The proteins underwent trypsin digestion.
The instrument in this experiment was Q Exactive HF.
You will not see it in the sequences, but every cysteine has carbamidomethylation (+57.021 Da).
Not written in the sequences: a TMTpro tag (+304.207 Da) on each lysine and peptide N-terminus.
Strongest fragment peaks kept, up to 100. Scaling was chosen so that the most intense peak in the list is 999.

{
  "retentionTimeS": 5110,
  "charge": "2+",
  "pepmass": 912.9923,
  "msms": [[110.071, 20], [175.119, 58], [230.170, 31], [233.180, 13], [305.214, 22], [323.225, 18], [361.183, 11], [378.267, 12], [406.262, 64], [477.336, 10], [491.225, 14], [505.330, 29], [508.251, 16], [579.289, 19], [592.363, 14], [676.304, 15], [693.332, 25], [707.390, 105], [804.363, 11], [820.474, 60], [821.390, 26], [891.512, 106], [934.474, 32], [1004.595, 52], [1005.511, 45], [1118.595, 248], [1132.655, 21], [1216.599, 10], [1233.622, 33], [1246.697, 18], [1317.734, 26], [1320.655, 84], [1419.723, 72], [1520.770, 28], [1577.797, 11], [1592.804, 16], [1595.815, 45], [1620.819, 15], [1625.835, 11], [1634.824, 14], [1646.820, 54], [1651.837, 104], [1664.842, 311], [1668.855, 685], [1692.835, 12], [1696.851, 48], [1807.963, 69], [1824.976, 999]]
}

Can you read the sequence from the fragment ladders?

With m/z 912.9923 and charge 2+, the precursor has a neutral mass of 1823.970 Da.

Beginning at water plus a proton (19.018), read the y ions from the C-terminus:
y1 175.119: +156.101 = R
y? 361.183: +186.064 = a gap that fits W, or A + D, or E + G (order open)
y? 508.251: +147.068 = F
y? 579.289: +71.038 = A
y? 693.332: +114.043 = N
y? 821.390: +128.058 = Q
y? 934.474: +113.084 = L/I
y? 1005.511: +71.037 = A
y? 1118.595: +113.084 = L/I
y? 1233.622: +115.027 = D
y? 1320.655: +87.033 = S
y? 1419.723: +99.068 = V
Delta mass, final y ion to intact peptide (MH+): 405.25 = T with the terminal +304.21

The b ladder begins at 1.007 (a proton) and is read from the N-terminus:
b1 406.262: +405.255 = T with the terminal +304.21
b2 505.330: +99.068 = V
b3 592.363: +87.033 = S
b4 707.390: +115.027 = D
b5 820.474: +113.084 = L/I
b6 891.512: +71.038 = A
b7 1004.595: +113.083 = L/I
b8 1132.655: +128.060 = Q
b9 1246.697: +114.042 = N
b10 1317.734: +71.037 = A

Together the steps give TVSDLALQNAF[gap 186.064]R, with each open stretch written as its mass. Mass does not tell L from I, so L stands for either.

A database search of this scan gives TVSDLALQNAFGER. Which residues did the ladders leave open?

- GE: calculated 186.064, observed 186.064
Its calculated mass is 1823.970 Da, and the precursor gives 1823.970.

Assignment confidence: very strong, 99%
Fragment matches:
- y1, 175.119
- y3, 361.183
- y4, 508.251
- y5, 579.289
- y6, 693.332
- y7, 821.390
- y8, 934.474
- y9, 1005.511
- y10, 1118.595
- y11, 1233.622
- y12, 1320.655
- y13, 1419.723
- b1, 406.262
- b2, 505.330
- b3, 592.363
- b4, 707.390
- b5, 820.474
- b6, 891.512
- b7, 1004.595
- b8, 1132.655
- b9, 1246.697
- b10, 1317.734
- y4-NH3, 491.225
- y6-NH3, 676.304
- y7-NH3, 804.363
- y11-NH3, 1216.599
- a1, 378.267
- a2, 477.336
- p, 1824.976
- tag ion, 305.214